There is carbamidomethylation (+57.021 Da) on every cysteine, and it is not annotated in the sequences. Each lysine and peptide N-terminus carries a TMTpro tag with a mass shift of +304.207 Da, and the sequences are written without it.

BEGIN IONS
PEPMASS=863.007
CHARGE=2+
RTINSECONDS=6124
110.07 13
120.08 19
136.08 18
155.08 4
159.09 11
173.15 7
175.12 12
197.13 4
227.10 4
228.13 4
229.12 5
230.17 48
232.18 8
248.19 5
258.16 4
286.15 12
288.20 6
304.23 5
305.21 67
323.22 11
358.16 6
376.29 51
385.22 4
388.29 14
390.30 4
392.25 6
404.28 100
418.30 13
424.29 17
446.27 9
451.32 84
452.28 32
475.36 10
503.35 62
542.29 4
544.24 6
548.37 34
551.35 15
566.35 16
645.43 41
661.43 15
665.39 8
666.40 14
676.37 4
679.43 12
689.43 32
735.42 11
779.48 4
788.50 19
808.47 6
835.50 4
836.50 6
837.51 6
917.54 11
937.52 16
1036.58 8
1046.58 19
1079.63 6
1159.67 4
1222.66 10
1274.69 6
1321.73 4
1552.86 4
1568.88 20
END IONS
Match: VVWVEEIDK (confidence 60%) / VVWVEELDK (confidence 40%)
Measured neutral mass: 1723.999 Da
Identified fragments (best match): 451.32 (y1), 566.35 (y2), 679.43 (y3), 808.47 (y4), 937.52 (y5), 1036.58 (y6), 1222.66 (y7), 1321.73 (y8), 404.28 (b1), 503.35 (b2), 689.43 (b3), 788.50 (b4), 917.54 (b5), 1046.58 (b6), 1159.67 (b7), 1274.69 (b8), 376.29 (a1), 475.36 (a2), 661.43 (a3), 229.12 (int. VE), 258.16 (int. VW-CO), 286.15 (int. VW), 358.16 (int. VEE), 385.22 (int. VWV), 544.24 (int. WVEE), 159.09 (immonium W), 305.21 (whole tag)

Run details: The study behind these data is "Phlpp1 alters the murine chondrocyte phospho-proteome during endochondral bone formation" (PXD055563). Sample organism: Mus musculus. Experimental condition: material: chondrocytes; extract: total protein (unenriched); fraction: 06. The enzyme used for digestion was trypsin. Mass spectrometer used: Orbitrap Fusion Lumos.